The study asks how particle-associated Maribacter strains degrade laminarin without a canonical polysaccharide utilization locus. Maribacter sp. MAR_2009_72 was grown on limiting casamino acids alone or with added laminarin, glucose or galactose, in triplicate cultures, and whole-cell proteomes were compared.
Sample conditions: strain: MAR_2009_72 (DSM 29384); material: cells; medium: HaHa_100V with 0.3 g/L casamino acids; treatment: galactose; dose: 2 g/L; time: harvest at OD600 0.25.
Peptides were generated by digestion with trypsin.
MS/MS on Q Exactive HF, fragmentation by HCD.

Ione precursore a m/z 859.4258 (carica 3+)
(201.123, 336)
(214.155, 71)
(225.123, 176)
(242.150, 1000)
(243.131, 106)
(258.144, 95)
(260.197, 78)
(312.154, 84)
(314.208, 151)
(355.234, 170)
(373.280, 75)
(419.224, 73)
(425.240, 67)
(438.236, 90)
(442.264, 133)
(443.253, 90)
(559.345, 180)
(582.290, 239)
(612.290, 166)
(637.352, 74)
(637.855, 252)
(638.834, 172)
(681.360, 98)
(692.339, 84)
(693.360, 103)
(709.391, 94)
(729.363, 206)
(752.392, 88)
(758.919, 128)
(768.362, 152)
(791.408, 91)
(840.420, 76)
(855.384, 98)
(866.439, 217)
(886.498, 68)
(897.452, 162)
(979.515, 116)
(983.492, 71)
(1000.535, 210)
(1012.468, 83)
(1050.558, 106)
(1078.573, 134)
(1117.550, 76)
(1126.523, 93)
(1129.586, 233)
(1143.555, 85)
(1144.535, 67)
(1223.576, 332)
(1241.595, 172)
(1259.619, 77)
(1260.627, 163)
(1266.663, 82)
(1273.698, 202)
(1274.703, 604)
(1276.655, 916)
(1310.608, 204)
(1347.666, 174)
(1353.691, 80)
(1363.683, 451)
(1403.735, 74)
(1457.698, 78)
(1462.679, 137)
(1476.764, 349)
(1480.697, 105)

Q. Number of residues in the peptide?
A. 23 amino acid residues.

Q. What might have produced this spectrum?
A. KYEATFDKLGISPNDGMASLYQK
ID confidence: very strong, 99%

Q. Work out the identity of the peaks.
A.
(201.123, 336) [?]
(214.155, 71) [?]
(225.123, 176) [?]
(242.150, 1000) [?]
(243.131, 106) [?]
(258.144, 95) [y2-NH3]
(260.197, 78) [?]
(312.154, 84) [?]
(314.208, 151) [?]
(355.234, 170) [?]
(373.280, 75) [?]
(419.224, 73) [?]
(425.240, 67) [?]
(438.236, 90) [y3]
(442.264, 133) [?]
(443.253, 90) [?]
(559.345, 180) [?]
(582.290, 239) [?]
(612.290, 166) [y11 2+]
(637.352, 74) [?]
(637.855, 252) [?]
(638.834, 172) [?]
(681.360, 98) [?]
(692.339, 84) [?]
(693.360, 103) [?]
(709.391, 94) [y6]
(729.363, 206) [?]
(752.392, 88) [?]
(758.919, 128) [?]
(768.362, 152) [?]
(791.408, 91) [?]
(840.420, 76) [y7]
(855.384, 98) [b7]
(866.439, 217) [?]
(886.498, 68) [?]
(897.452, 162) [y8]
(979.515, 116) [?]
(983.492, 71) [b8]
(1000.535, 210) [?]
(1012.468, 83) [y9]
(1050.558, 106) [?]
(1078.573, 134) [b9-H2O]
(1117.550, 76) [?]
(1126.523, 93) [y10]
(1129.586, 233) [?]
(1143.555, 85) [?]
(1144.535, 67) [?]
(1223.576, 332) [y11]
(1241.595, 172) [?]
(1259.619, 77) [?]
(1260.627, 163) [?]
(1266.663, 82) [b11]
(1273.698, 202) [?]
(1274.703, 604) [?]
(1276.655, 916) [?]
(1310.608, 204) [y12]
(1347.666, 174) [?]
(1353.691, 80) [b12]
(1363.683, 451) [?]
(1403.735, 74) [?]
(1457.698, 78) [?]
(1462.679, 137) [y14-H2O]
(1476.764, 349) [?]
(1480.697, 105) [y14]
Likely interfering peptide: LQISPEAINAVYTNGK, charge 2, m/z 859.46; its peaks: 242.15 (b2), 355.23 (b3), 419.22 (y4), 442.26 (b4), 582.29 (y5), 681.36 (y6), 752.39 (y7), 866.44 (y8), 1050.56 (y10), 1276.66 (y12), 1363.68 (y13), 1476.76 (y14)